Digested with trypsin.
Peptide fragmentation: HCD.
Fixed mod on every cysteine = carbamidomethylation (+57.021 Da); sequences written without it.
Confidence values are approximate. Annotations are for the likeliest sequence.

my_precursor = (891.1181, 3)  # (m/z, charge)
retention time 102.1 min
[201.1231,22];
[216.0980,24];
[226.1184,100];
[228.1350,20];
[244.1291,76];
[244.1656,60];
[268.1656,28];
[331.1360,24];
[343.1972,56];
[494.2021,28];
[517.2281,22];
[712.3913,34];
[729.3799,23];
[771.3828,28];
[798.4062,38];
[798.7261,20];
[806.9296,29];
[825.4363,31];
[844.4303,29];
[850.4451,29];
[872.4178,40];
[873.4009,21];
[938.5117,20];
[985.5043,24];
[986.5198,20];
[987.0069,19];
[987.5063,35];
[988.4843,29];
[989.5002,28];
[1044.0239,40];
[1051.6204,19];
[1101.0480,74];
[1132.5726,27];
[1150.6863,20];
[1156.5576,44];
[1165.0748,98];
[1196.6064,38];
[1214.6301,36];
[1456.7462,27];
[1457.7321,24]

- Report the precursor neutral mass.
  Take the m/z, subtract 1.00728, multiply what remains by 3, and you get 2670.332 Da.

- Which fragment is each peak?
  201.12: internal-LS, 226.12: b2-H2O, 228.14: internal-VQ, 244.13: b2, 244.17: y2, 343.20: b3, 712.39: y6, 806.93: y13(2+), 850.45: y14(2+), 872.42: y7, 985.50: y8, 987.01: y16(2+), 987.51: y16(2+) iso1, 1044.02: y17(2+), 1101.05: y18(2+), 1132.57: y9, 1156.56: y19-NH3(2+), 1165.07: y19(2+), 1456.75: y12

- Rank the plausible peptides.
  (carb)-SLVQNNCLSRPNIFLCPEIEPK
P(correct): 99%